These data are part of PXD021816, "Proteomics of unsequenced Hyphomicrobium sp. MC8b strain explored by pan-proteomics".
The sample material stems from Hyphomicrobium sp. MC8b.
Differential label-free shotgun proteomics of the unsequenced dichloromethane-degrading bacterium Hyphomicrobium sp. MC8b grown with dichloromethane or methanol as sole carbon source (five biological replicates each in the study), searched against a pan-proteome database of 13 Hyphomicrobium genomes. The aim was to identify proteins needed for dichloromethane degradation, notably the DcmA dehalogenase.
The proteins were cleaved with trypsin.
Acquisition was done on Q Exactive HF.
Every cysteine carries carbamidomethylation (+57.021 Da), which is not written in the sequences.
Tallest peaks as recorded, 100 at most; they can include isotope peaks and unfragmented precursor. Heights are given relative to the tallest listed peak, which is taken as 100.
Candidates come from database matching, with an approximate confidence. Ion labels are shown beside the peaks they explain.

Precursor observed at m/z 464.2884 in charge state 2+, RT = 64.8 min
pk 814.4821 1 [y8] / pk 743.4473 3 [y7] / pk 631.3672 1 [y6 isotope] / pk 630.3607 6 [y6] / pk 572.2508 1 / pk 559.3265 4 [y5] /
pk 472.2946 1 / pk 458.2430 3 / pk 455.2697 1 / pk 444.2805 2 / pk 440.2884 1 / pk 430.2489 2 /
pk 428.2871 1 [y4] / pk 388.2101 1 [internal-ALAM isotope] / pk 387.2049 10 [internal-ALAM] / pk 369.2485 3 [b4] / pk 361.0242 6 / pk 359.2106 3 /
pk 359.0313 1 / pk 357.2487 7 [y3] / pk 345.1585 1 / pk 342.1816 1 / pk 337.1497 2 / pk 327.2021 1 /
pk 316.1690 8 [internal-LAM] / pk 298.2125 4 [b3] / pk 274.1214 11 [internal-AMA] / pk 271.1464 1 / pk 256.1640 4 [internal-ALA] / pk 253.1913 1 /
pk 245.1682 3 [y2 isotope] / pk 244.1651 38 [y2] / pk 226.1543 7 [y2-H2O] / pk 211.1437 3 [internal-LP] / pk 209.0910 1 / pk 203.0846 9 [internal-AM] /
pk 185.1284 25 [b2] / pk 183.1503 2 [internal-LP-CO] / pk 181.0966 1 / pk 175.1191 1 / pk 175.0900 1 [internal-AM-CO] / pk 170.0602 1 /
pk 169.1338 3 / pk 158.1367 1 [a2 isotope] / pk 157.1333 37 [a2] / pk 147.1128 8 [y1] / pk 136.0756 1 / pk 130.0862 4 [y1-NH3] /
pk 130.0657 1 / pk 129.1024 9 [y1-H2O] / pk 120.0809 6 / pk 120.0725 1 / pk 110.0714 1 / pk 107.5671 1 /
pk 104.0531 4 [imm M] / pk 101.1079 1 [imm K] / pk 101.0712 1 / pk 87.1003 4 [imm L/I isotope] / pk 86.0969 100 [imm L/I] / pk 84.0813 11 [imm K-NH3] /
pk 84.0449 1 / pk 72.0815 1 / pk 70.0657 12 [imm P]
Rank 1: LALAMALPK - 99%
Calculated monoisotopic mass: 926.5623 Da | Mass error: -0.1 ppm | Explained intensity: 87% | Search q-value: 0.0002 | Observed mass: 926.562 Da